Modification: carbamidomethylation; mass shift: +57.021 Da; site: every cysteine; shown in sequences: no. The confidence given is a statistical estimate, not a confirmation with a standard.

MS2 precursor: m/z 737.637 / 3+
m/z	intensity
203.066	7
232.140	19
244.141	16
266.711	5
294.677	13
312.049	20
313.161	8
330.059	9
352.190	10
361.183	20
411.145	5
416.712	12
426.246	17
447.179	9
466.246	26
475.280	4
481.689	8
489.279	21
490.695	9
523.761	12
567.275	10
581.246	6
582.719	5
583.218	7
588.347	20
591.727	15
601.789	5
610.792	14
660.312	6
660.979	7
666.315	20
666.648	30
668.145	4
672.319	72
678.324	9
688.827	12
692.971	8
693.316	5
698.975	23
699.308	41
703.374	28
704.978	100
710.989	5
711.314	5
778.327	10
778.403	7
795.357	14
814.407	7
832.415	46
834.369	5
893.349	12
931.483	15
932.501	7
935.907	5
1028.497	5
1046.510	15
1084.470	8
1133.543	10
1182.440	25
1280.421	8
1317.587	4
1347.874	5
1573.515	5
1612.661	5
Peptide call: RSS[+79.9663]IGS[+79.9663]QDSSDVEDVKEGR
Confidence in the match: more likely than not, 65%
Could also be: RS[+79.9663]SIGS[+79.9663]QDSSDVEDVKEGR, less likely, 35%
Localization is not certain.
Observed mass: 2209.889 Da
Fragment annotation for the first candidate: 203.066: int DS; 232.140: y2; 244.141: b2; 294.677: y5++; 313.161: b3-H3PO4; 352.190: y6++; 361.183: y3; 416.712: y7++; 426.246: b4-H3PO4; 447.179: b8-H3PO4++; 466.246: y8++; 489.279: y4; 490.695: b9-H3PO4++; 523.761: y9++; 567.275: y10++; 581.246: b5; 588.347: y5; 591.727: b11-H3PO4++; 601.789: y11-H2O++; 610.792: y11++; 703.374: y6; 704.978: parent-H3PO4+++; 778.327: b7-H3PO4; 795.357: y15-H3PO4++; 814.407: y7-H2O; 832.415: y7; 893.349: b8-H3PO4; 931.483: y8; 932.501: y8 13C; 1028.497: y9-H2O; 1046.510: y9; 1133.543: y10; 1182.440: b11-H3PO4; 1280.421: b11; 1317.587: y12-H2O; 1612.661: y14-H2O

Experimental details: Species listed for the study: Saccharomyces cerevisiae and Homo sapiens. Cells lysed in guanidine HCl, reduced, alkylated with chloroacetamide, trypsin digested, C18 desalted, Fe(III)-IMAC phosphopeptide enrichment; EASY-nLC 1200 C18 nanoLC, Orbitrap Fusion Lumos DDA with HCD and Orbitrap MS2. The sample: extract: phosphopeptides (Fe(III)-IMAC enrichment). Recorded on Orbitrap Fusion Lumos.